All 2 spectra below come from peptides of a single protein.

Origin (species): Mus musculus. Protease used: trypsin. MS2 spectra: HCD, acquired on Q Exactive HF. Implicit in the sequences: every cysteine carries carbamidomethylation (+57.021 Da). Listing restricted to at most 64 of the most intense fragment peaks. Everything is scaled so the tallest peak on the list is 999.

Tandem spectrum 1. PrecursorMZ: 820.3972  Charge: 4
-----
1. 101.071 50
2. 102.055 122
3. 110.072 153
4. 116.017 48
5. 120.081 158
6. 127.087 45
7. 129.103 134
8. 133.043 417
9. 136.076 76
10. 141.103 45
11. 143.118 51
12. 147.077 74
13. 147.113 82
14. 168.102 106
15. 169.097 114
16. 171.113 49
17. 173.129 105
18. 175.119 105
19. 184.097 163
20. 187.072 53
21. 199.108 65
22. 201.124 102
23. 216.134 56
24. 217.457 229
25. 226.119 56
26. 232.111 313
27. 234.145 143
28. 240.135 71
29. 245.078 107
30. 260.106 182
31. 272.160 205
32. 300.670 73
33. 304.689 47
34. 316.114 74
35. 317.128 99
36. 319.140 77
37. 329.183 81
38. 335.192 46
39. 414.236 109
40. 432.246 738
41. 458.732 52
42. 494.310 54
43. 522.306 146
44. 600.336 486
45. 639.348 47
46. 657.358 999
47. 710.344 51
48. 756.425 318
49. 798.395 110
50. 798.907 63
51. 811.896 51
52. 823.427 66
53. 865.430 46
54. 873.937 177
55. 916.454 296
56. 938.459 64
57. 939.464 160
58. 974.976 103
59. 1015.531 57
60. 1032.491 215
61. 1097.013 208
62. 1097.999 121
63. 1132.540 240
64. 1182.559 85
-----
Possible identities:
- TVAIHSDVDASSVHVK(succ)MADEAVCVGPAPTSK - 0.99
Fragment ions:
  102.06 imm. E
  110.07 imm. H
  129.10 y1-H2O
  133.04 imm. C(cam)
  141.10 internal PA-CO
  143.12 internal VA-CO
  147.11 y1
  168.10 y3++
  169.10 internal PA
  171.11 internal VA
  173.13 a2
  187.07 internal DA
  199.11 internal PT
  201.12 b2
  216.13 y2-H2O
  226.12 internal GPA
  232.11 internal VC-CO
  234.15 y2
  245.08 internal DE
  260.11 internal VC
  272.16 b3
  300.67 y6++
  316.11 internal ADE
  317.13 internal CVG
  329.18 y7++
  335.19 y3
  414.24 y4-H2O
  432.25 y4
  458.73 y9++
  494.31 a5
  522.31 b5
  600.34 y6
  639.35 y7-H2O
  657.36 y7
  710.34 b14++
  756.43 y8
  823.43 b8
  865.43 b16-NH3++
  873.94 b16++
  916.45 y9
  938.46 b9
  939.46 b17++
  974.98 b18++
  1015.53 y10
  1032.49 b19++
  1097.01 b20++
  1132.54 b21++

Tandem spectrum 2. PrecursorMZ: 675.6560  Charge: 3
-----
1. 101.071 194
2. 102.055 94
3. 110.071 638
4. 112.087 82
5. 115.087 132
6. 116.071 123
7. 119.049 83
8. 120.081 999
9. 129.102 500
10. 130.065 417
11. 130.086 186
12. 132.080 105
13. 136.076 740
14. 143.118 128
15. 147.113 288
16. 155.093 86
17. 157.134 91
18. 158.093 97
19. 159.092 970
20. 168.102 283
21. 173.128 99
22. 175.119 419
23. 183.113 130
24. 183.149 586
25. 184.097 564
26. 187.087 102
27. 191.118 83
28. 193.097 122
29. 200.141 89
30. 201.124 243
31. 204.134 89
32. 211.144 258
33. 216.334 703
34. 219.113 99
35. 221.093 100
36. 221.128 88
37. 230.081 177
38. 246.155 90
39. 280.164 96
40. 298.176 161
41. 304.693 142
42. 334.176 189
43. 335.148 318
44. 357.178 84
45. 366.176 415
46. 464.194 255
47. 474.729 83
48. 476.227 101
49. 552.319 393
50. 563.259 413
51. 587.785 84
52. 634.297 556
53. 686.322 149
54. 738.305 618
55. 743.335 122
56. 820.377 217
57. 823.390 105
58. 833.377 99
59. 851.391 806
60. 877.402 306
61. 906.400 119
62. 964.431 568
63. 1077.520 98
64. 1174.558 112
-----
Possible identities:
- HK(succ)QEDIPISGWAVECR - 0.99
Fragment ions:
  101.07 imm. Q
  102.06 imm. E
  110.07 imm. H
  112.09 imm. R-NH3
  158.09 y1-NH3
  159.09 imm. W
  173.13 internal IS-CO
  175.12 y1
  183.11 internal IS-H2O
  183.15 internal IP-CO
  201.12 internal IS
  211.14 internal IP
  280.16 internal PIS-H2O
  298.18 internal PIS
  335.15 y2
  357.18 internal K(succ)Q
  366.18 b2
  464.19 y3
  474.73 b7++
  476.23 b3-H2O
  563.26 y4
  587.79 y10++
  634.30 y5
  738.31 b5
  820.38 y6
  823.39 a6
  833.38 b6-H2O
  851.39 b6
  877.40 y7
  964.43 y8
  1077.52 y9
  1174.56 y10

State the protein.
Propionyl-CoA carboxylase alpha chain, mitochondrial (Pcca, Q91ZA3).

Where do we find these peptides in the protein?
TVAIHSDVDASSVHVKMADEAVCVGPAPTSK (85-115), HKQEDIPISGWAVECR (380-395).

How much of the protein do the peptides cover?
6% (47 of 724 residues).